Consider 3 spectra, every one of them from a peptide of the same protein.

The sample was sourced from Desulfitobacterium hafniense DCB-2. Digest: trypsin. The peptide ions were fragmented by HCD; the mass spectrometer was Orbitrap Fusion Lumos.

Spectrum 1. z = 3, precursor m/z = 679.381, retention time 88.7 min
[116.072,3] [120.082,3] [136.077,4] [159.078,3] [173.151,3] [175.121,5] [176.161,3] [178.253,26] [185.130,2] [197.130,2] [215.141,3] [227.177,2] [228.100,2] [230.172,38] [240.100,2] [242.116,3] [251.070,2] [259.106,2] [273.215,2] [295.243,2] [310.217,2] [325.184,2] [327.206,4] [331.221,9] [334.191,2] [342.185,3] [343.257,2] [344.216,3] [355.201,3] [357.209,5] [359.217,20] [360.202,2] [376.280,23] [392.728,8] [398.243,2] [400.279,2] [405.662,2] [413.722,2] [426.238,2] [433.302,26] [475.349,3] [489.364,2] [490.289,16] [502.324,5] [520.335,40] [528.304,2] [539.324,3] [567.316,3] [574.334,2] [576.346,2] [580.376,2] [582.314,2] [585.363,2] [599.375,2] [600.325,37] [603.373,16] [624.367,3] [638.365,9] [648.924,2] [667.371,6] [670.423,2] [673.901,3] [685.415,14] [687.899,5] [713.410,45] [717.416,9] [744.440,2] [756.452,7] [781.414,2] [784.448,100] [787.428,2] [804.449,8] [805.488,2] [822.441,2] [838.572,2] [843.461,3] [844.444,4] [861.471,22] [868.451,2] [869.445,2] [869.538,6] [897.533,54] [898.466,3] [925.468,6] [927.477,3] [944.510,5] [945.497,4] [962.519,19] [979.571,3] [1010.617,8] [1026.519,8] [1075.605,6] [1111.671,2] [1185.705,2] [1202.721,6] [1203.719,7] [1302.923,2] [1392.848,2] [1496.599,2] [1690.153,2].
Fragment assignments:
internal TG	159.078
internal IA	185.130
internal IT-H2O	197.130
internal IT	215.141
internal LI	227.177
tag ion	230.172
internal PSG	242.116
internal GSN	259.106
y4-H2O++	325.184
a1	331.221
y4++	334.191
internal PSGI	355.201
b1	359.217
y1	376.280
internal PSGIA	426.238
y2	433.302
y3-H2O	502.324
y3	520.335
internal PSGIAL	539.324
b4-H2O	582.314
b4	600.325
y4-CH4SO	603.373
y4	667.371
a5	685.415
b5	713.410
y5-CH4SO	717.416
a6	756.452
y5	781.414
b6	784.448
y6-CH4SO	804.449
y7-CH4SO	861.471
y6	868.451
a7	869.538
b7	897.533
y7	925.468
y8-CH4SO	962.519
b8	1010.617
y8	1026.519
y9-CH4SO	1075.605
b9	1111.671
Proposed sequence: [TMT6plex]-EPSGIALITGSNM[Oxidation]SGK[TMT6plex]
Match confidence: 99%

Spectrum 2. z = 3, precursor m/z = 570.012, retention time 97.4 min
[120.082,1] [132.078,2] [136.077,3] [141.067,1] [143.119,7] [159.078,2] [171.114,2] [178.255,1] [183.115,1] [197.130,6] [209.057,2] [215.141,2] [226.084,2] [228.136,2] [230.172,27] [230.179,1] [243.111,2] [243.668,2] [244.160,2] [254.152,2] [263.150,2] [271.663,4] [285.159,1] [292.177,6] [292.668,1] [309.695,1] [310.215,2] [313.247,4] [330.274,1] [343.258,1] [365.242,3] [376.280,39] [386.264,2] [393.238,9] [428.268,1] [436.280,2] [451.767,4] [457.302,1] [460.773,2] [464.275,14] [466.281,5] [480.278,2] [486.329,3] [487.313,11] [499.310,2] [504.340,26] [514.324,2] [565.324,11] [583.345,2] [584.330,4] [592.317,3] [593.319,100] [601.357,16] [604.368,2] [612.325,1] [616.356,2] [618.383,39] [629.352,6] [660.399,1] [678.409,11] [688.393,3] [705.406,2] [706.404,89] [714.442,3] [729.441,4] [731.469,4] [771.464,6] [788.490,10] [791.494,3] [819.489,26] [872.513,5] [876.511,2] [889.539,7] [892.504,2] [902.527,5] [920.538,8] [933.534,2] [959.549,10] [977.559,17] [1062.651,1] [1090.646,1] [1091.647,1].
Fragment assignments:
imm. Y	136.077
internal TG-H2O	141.067
internal GL-CO	143.119
internal TG	159.078
internal GL	171.114
internal LT-H2O	197.130
internal LT	215.141
internal LN	228.136
tag ion	230.172
internal NQ	243.111
y2-NH3++	244.160
internal GLN	285.159
y3++	309.695
a1	365.242
y1	376.280
b1	393.238
a2	436.280
b2	464.275
y2-H2O	486.329
y2-NH3	487.313
y2	504.340
a3	565.324
b3	593.319
y3-NH3	601.357
y3	618.383
a4	678.409
b4-H2O	688.393
b4	706.404
y4-NH3	714.442
y4	731.469
y5-NH3	771.464
y5	788.490
a5	791.494
b5	819.489
y6-NH3	872.513
y6	889.539
b6-H2O	902.527
b6	920.538
b7-H2O	959.549
b7	977.559
a8	1062.651
b8	1090.646
b8 isotope	1091.647
Proposed sequence: [TMT6plex]-YAEILTGLNQK[TMT6plex]
Match confidence: 99%

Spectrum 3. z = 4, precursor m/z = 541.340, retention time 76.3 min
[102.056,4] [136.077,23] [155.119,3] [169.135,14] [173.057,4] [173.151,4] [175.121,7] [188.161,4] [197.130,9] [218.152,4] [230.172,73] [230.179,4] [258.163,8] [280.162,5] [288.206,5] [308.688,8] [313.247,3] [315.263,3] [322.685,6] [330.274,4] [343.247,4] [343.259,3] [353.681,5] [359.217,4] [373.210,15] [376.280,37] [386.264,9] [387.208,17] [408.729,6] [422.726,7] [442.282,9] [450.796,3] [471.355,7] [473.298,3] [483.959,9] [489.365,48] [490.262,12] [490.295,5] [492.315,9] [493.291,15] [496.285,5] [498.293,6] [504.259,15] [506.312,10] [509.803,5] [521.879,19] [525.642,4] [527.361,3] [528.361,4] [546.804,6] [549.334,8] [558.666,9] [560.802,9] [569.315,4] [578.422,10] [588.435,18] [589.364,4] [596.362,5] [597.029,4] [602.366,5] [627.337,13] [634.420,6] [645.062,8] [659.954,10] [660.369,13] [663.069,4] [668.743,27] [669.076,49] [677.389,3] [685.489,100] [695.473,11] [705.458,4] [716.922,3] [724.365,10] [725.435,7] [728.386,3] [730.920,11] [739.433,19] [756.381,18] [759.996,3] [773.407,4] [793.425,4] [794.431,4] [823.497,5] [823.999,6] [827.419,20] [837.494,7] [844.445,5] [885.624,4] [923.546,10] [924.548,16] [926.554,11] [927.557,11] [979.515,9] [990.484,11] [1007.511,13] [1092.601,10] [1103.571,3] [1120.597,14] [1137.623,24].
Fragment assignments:
imm. E	102.056
imm. Y	136.077
internal PV-CO	169.135
internal PV	197.130
tag ion	230.172
b2++	258.163
b3++	322.685
y4++	343.247
b1	359.217
y1	376.280
b4++	387.208
b5++	422.726
y2-H2O	471.355
y2	489.365
b8+++	493.291
b2-NH3	498.293
b6++	504.259
y5++	521.879
b9+++	525.642
b10+++	558.666
b7++	560.802
y6++	578.422
y3	588.435
b11+++	596.362
b3-NH3	627.337
internal YLK[TMT6plex]	634.420
y7++	659.954
y4	685.489
y8++	695.473
internal AYLK[TMT6plex]	705.458
b8-NH3++	730.920
b8++	739.433
b4-NH3	756.381
y9++	759.996
b4	773.407
b5-NH3	827.419
b10++	837.494
b5	844.445
a6	979.515
b6-NH3	990.484
b6	1007.511
a7	1092.601
b7-NH3	1103.571
b7	1120.597
Proposed sequence: [TMT6plex]-EREEAYLK[TMT6plex]PVLK[TMT6plex]
Match confidence: 99%

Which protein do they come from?
DNA mismatch repair protein MutS domain protein (Dhaf_3595, B8FQS5).

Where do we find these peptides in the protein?
YAEILTGLNQK (83-93), EREEAYLKPVLK (204-215), EPSGIALITGSNMSGK (425-440).

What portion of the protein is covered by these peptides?
6% of the protein: 39 of 607 residues.